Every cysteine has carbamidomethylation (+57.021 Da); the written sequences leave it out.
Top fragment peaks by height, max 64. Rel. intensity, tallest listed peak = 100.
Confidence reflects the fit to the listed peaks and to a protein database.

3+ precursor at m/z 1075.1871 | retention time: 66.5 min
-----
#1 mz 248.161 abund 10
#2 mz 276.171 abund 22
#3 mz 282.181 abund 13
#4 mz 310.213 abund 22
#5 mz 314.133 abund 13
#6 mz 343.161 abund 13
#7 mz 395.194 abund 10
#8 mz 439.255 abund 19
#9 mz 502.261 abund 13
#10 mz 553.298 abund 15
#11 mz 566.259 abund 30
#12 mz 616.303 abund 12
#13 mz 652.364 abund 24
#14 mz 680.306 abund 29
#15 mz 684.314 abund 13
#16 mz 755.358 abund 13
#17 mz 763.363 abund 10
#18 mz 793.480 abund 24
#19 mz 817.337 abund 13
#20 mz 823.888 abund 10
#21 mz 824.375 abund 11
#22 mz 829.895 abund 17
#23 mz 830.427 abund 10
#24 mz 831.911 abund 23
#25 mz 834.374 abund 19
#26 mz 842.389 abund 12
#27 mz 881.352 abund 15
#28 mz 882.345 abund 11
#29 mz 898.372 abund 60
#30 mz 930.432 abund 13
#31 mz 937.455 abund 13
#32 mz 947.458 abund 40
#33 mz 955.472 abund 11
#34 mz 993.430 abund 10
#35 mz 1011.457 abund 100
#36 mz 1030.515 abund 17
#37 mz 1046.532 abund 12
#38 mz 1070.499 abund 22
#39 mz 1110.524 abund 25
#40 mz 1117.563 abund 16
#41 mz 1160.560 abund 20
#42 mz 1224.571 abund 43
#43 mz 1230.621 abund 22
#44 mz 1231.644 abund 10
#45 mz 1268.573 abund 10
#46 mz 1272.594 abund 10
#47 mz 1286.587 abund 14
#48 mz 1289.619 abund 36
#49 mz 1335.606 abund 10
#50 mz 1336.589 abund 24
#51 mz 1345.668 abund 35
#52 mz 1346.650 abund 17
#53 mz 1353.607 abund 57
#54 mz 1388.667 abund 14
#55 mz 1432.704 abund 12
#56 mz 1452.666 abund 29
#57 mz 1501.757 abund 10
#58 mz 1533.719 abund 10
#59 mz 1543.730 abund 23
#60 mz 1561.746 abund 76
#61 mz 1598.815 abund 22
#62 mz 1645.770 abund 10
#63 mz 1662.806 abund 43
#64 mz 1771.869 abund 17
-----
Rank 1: FKPLAGTDEASLDSEPLVENVLW(diox)NGNM(ox)TK
Assignment confidence: 0.90
Modified residues: dioxidation on W23 and oxidation on M27
Elemental formula: C140H219N35O50S
Mass error: +0.1 ppm
Matched intensity: 79%
Bonds covered: 19 of 28
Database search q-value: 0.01
Source protein: Coilin (COIL, Q8RWK8)
Protein's organism: Arabidopsis thaliana
Neutral mass: 3222.539 Da
Residues whose order the peaks leave open: F1-K2, P3-D8, E9-A10, G25-N26, T28-K29
What each peak is:
y8	1011.457
b15	1561.746
y7	898.372
y11	1353.607
y14	1662.806
y10	1224.571
y8-CH4SO	947.458
y11-CH4SO	1289.619
b13	1345.668
y5	566.259
y6	680.306
y12	1452.666
y9	1110.524
int(PLVENV)	652.364
y11-NH3	1336.589
y14 2+	831.911
b15-H2O	1543.730
b2	276.171
b12	1230.621
y14-CH4SO	1598.815
int(PLV)	310.213
int(EPLV)	439.255
y7-CH4SO	834.374
b16 2+	829.895
b10	1030.515
b17	1771.869
b11	1117.563
y7-NH3	881.352
int(PLVEN)	553.298
int(SEP)	314.133
int(VEN)	343.161
int(PLA)	282.181
y5-CH4SO	502.261
y6-CH4SO	616.303
b14	1432.704
y9-CH4SO	1046.532
y13-CH4SO	1501.757
b8	830.427
y8-H2O	993.430
y11-H2O	1335.606
y14-NH3	1645.770
y2	248.161
y3	395.194

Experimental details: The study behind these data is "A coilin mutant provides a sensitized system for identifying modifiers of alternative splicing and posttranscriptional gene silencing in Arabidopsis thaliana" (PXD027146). organism=Arabidopsis thaliana. Experimental condition: strain: Col-0; material: seedlings; time: 2 weeks old. Proteolytic enzyme: trypsin. The instrument was Q Exactive, and the fragmentation method was HCD.